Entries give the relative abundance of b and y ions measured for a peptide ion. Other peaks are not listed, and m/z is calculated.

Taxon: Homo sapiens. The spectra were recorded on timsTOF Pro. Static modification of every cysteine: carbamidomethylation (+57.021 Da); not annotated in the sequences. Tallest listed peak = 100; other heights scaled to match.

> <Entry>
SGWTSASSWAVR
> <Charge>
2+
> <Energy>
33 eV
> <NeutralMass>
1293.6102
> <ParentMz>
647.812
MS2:
331.140(55) = b3
345.224(12) = y3
432.188(26) = b4
531.304(79) = y4
618.336(80) = y5
677.289(37) = b7
705.368(100) = y6
764.321(25) = b8
776.405(12) = y7
863.437(56) = y8
964.485(37) = y9

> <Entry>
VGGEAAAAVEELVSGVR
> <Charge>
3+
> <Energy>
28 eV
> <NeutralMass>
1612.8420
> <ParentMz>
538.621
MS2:
331.209(46) = y3
418.241(61) = y4
485.235(57) = b6
517.309(69) = y5
556.273(27) = b7
627.310(100) = b8
630.393(35) = y6
726.378(51) = b9
759.436(37) = y7
855.421(29) = b10
888.479(39) = y8
984.463(35) = b11

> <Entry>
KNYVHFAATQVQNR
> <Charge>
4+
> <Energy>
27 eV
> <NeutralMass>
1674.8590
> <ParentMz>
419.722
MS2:
243.145(39) = b2
289.162(59) = y2
321.672(63) = b5²⁺
373.201(24) = y6²⁺
395.206(56) = b6²⁺
406.208(32) = b3
408.720(4) = y7²⁺
417.220(85) = y3
430.724(39) = b7²⁺
466.243(59) = b8²⁺
505.277(16) = b4
516.289(36) = y4
516.767(37) = b9²⁺
642.336(100) = b5
644.347(22) = y5
789.404(22) = b6
816.432(38) = y7
860.441(18) = b7
887.469(4) = y8
931.478(33) = b8
1034.538(24) = y9